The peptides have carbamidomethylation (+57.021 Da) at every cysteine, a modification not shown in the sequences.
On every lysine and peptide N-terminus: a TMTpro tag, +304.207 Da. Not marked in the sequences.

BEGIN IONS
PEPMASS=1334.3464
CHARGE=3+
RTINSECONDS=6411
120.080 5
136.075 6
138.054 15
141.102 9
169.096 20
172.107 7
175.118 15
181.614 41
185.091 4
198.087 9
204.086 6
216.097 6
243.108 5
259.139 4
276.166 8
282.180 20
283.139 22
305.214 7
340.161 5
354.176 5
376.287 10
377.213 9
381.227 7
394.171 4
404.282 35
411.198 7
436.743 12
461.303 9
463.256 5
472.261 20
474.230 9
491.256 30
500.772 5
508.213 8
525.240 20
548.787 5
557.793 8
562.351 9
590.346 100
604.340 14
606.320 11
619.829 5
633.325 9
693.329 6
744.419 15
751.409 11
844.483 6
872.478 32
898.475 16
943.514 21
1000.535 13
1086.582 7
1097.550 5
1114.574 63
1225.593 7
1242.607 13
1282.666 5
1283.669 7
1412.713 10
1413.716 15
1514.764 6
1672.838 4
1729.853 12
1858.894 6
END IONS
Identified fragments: Imm-F 120.080; Imm-Y 136.075; int(PA-CO) 141.102; int(PA) 169.096; y1 175.118; int(QS-H2O) 198.087; int(QS) 216.097; int(AGN) 243.108; y2-NH3 259.139; y2 276.166; int(PAL) 282.180; int(PGQ) 283.139; intact tag 305.214; int(AGNP) 340.161; int(PGQA) 354.176; a1 376.287; y3 377.213; b1 404.282; int(PGQAG) 411.198; b2 461.303; y4-NH3 474.230; y4 491.256; int(PGQAGN) 525.240; a3 562.351; b3 590.346; y5 604.340; b5 744.419; y6 751.409; a6 844.483; b6 872.478; y7 898.475; b7 943.514; b8 1000.535; a9 1086.582; b9-NH3 1097.550; b9 1114.574; y10 1242.607; b11 1282.666; b11 isotope 1283.669; y12 1412.713; y12 isotope 1413.716
Ranked matches:
* VGEPGQAGNPALVSAYGTGLEGGTTGIQSEFFINTTR - firm, 99%
PTMs: only the fixed ones; Precursor mass error: +0.9 ppm; Backbone bonds with an ion: 18 of 36; Protein's organism: Homo sapiens; Measured neutral mass: 4000.017 Da; Order not fixed by the main ion series: P4-G5, P10-A11, L12-T25, G26-I27, Q28-E30

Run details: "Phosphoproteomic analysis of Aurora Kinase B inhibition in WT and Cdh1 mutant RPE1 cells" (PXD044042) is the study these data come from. Taxon: Homo sapiens. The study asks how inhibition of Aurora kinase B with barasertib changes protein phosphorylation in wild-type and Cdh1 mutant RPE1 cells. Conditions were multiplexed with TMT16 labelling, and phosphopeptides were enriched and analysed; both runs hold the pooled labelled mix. Proteolysis: trypsin. Tandem mass spectra were obtained on Orbitrap Eclipse by means of HCD fragmentation.